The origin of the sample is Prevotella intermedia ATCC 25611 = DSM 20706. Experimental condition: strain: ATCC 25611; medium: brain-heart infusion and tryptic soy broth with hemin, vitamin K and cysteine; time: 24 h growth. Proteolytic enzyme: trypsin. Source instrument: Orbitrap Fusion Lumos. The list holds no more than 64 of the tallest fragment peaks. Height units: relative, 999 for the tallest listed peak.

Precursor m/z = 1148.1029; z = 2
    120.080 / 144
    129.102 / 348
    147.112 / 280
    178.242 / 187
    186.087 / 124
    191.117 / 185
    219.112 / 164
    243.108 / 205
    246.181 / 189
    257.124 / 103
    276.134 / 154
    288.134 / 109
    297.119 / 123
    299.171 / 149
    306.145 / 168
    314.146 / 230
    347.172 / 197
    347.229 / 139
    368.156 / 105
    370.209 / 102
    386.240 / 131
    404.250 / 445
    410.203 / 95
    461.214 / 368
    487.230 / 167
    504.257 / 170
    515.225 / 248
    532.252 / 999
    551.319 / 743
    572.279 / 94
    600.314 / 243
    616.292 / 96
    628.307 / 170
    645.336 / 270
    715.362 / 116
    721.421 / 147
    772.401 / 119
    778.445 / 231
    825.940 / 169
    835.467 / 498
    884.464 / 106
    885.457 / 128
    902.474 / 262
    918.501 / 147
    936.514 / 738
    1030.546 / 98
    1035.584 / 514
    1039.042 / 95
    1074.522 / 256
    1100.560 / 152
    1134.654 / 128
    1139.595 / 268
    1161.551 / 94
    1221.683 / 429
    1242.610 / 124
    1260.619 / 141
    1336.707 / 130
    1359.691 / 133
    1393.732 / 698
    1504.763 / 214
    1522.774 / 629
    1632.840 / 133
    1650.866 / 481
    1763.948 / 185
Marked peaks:
147.112	y1 +K
246.181	y2 +V
347.229	y3 +T
404.250	y4 +G
551.319	y5 +F
721.421	y7 +GI
778.445	y8 +G
835.467	y9 +G
936.514	y10 +T
1035.584	y11 +V
1134.654	y12 +V
1221.683	y13 +S
1336.707	y14 +D
1393.732	y15 +G
1522.774	y16 +E
1650.866	y17 +K
825.940	y17^2
1763.948	y18 +L
1039.042	y21^2 +QNA
219.112	b2 +AF
347.172	b3 +Q
461.214	b4 +N
532.252	b5 +A
645.336	b6 +L
902.474	b8 +KE
1074.522	b10 +GD
1161.551	b11 +S
1260.619	b12 +V
1359.691	b13 +V
129.102	y1-18
386.240	y4-18
918.501	y10-18
1504.763	y16-18
515.225	b5-17
628.307	b6-17
884.464	b8-18
572.279	b11-18^2
1242.610	b12-18
191.117	a2
504.257	a5
1139.595	prec-17^2
186.087	int(NA)
243.108	int(QN)
276.134	int(FQ)
288.134	int(FGT-18)
299.171	int(NAL)
306.145	int(FGT)
314.146	int(QNA)
120.080	immonium F
Candidate: AFQNALKEGDSVVTGGGIFGTVK (prob. 99%)
Modified residues: none
Molecular formula: C102H163N27O33
Theoretical neutral mass: 2294.1907 Da
Mass error: +0.3 ppm
Explained intensity: 87%
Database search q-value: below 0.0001
Organism: Prevotella intermedia